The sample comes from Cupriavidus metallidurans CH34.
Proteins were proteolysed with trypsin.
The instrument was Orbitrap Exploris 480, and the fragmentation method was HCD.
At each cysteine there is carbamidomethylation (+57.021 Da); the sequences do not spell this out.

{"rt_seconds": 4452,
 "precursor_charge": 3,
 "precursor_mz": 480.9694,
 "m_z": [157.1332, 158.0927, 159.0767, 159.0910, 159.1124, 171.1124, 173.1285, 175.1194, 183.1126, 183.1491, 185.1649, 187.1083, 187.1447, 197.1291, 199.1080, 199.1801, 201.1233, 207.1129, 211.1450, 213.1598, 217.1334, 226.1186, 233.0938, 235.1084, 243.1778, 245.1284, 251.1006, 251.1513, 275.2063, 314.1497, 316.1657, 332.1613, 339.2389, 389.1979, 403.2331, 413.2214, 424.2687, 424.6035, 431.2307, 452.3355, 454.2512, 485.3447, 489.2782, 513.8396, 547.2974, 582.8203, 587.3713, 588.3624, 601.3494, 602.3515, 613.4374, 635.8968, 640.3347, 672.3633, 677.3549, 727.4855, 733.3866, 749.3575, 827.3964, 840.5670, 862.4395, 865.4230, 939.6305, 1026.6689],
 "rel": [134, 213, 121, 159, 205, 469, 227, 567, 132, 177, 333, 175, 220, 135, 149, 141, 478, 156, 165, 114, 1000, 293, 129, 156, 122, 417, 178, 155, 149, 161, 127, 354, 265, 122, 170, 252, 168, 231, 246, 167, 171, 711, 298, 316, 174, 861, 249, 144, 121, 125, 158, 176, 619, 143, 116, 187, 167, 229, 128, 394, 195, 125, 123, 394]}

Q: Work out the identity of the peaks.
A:
275.2063: y2
485.3447: y4
243.1778: y4++
613.4374: y5
727.4855: y6
840.5670: y7
939.6305: y8
1026.6689: y9
513.8396: y9++
587.3713: y10++
635.8968: y11++
424.2687: y11+++
171.1124: b2
314.1497: PFS-H2O internal
332.1613: PFS internal
339.2389: KPL internal
431.2307: PFSV internal
424.6035: y11+++ 13C

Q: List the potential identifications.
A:
1) GLPFSVLNKPLKK, probability 0.99